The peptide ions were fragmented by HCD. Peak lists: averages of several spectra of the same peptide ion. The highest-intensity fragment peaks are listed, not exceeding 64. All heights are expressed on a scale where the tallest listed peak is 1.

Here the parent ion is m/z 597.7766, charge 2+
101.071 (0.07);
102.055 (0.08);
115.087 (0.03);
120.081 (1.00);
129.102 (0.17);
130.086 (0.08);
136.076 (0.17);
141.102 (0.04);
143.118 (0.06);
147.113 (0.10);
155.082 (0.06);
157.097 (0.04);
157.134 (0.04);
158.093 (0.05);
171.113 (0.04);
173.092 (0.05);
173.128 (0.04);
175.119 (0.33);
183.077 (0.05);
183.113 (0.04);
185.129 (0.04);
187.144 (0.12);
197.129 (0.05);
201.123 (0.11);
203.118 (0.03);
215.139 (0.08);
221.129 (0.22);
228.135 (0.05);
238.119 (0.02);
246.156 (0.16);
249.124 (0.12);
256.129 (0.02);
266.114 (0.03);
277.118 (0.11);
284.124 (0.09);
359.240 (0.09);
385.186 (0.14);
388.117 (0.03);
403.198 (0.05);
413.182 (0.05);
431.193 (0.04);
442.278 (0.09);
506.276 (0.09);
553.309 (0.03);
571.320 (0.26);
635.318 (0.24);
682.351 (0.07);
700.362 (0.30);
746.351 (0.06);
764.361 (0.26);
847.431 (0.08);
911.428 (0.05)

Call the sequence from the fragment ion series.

The precursor at m/z 597.7766, charge 2+, has a neutral mass of 1193.539 Da.

y series from the C-terminal end, starting value H2O + H+ (19.018):
y1 175.119: +156.101 = R
y2 246.156: +71.037 = A
y3 359.240: +113.084 = L/I
y4 506.276: +147.036 = M(+15.99)
y5 635.318: +129.042 = E
y6 764.361: +129.043 = E
y7 911.428: +147.067 = F
Interval from the last y ion to the full peptide (MH+): 283.12 = a gap that fits P + W (order open)

With a proton (1.007) as the starting point, the b ladder from the N-terminus reads:
b? 183.077: +182.070 = a gap that this step does not resolve
b? 284.124: +101.047 = T
b? 431.193: +147.069 = F

These singly charged ions give only part of the sequence: (182.070 Da)TFEEM(ox)LAR. L is written for L/I.

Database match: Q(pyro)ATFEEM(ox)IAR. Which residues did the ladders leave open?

Q(pyro)A accounts for the 182.070 gap (calc. 182.069).
The whole peptide comes to 1193.539 Da, against 1193.539 measured.

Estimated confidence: confident
Peak annotations: 120.08 = immonium F, 175.12 = y1, 700.36 = y6-CH4SO, 571.32 = y5-CH4SO, 764.36 = y6, 635.32 = y5, 221.13 = int(TF-CO), 246.16 = y2, 249.12 = int(TF), 277.12 = int(FE), 506.28 = y4, 284.12 = b3, 442.28 = y4-CH4SO, 359.24 = y3, 847.43 = y7-CH4SO, 102.06 = immonium E, 155.08 = a2, 746.35 = y6-H2O, 403.20 = a4, 173.09 = int(AT), 911.43 = y7, 183.08 = b2, 158.09 = y1-NH3, 413.18 = b4-H2O, 157.13 = int(IA-CO), 431.19 = b4, 185.13 = int(IA), 266.11 = b3-H2O, 256.13 = a3